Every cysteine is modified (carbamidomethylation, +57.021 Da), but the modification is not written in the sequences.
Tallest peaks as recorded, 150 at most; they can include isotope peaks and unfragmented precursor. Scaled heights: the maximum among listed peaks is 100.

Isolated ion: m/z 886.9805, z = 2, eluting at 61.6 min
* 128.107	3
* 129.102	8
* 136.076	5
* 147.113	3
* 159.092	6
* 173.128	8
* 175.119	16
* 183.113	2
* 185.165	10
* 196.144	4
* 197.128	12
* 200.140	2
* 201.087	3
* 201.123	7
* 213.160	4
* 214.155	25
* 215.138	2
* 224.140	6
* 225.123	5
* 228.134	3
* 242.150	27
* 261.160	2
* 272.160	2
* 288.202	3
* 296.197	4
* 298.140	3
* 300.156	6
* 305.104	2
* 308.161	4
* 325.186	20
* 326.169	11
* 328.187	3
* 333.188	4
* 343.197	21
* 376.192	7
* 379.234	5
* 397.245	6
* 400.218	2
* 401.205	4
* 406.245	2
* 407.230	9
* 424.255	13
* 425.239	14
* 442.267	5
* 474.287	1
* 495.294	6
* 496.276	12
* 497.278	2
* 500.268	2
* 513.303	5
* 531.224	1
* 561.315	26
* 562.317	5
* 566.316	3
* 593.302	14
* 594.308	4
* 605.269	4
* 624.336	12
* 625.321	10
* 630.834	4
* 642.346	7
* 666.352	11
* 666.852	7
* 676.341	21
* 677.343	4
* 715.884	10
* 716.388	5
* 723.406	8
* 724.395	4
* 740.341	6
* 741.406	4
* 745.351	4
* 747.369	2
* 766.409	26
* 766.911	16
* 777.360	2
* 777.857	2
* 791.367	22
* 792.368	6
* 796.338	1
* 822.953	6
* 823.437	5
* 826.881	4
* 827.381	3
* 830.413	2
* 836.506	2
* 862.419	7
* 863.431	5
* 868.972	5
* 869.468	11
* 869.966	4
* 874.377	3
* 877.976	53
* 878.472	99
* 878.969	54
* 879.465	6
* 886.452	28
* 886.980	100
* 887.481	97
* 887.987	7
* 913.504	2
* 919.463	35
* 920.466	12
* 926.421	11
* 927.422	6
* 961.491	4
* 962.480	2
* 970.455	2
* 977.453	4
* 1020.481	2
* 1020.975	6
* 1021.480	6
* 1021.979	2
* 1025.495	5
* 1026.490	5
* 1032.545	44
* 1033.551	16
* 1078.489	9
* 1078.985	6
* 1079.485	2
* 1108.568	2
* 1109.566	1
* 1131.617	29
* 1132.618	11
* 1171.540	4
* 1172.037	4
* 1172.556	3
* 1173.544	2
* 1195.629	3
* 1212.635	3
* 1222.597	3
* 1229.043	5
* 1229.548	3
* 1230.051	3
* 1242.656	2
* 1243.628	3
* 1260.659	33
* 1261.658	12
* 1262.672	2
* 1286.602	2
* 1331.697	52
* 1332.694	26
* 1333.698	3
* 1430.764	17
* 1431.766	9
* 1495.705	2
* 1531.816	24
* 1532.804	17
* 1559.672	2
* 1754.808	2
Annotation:
mz,ion
175.119,y1
288.202,y2
474.287,y3
561.315,y4
676.341,y5
791.367,y6
919.463,y7
1032.545,y8
1131.617,y9
566.316,y9++
1260.659,y10
630.834,y10++
1331.697,y11
666.352,y11++
1430.764,y12
715.884,y12++
1531.816,y13
766.409,y13++
822.953,y14++
242.150,b2
343.197,b3
442.267,b4
513.303,b5
642.346,b6
1242.656,y10-H2O
1243.628,y10-NH3
224.140,b2-H2O
225.123,b2-NH3
325.186,b3-H2O
326.169,b3-NH3
424.255,b4-H2O
425.239,b4-NH3
495.294,b5-H2O
496.276,b5-NH3
624.336,b6-H2O
625.321,b6-NH3
723.406,b7-H2O
724.395,b7-NH3
1195.629,b11-NH3
214.155,a2
877.976,p-H2O++
878.472,p-NH3++
886.980,p++
173.128,int. TV-CO
183.113,int. TV-H2O
185.165,int. VI-CO
197.128,int. LT-H2O
201.087,int. AE
201.123,int. TV
213.160,int. VI
215.138,int. LT
272.160,int. TVA
300.156,int. VAE
401.205,int. TVAE
159.092,W immonium
497.278,b5-NH3 M+1
562.317,y4 M+1
666.852,y11++ M+1
677.343,y5 M+1
716.388,y12++ M+1
766.911,y13++ M+1
792.368,y6 M+1
878.969,p-NH3++ M+1
879.465,p-NH3++ M+2
887.481,p++ M+1
887.987,p++ M+2
920.466,y7 M+1
1033.551,y8 M+1
1132.618,y9 M+1
1261.658,y10 M+1
1262.672,y10 M+2
1332.694,y11 M+1
1333.698,y11 M+2
1431.766,y12 M+1
Proposed sequence: QLTVAEVIKDDSWLR
Match confidence: confident
Competing matches: none
Modifications: none | Formula: C79H129N21O25 | Theoretical neutral mass: 1771.9468 Da | Precursor mass error: -0.2 ppm | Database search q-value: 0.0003 | Protein: Malate dehydrogenase (PSYICH_LOCUS7078, A0A9P0GDA6) | Position in protein: 206-220 | Residues the ladder does not order: none

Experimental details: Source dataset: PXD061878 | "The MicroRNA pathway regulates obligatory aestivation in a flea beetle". The sample under study is from Psylliodes chrysocephalus. The sample: material: whole body, adult females (pool of 4). Proteins were digested with trypsin. Instrument: Q Exactive (fragmentation by HCD).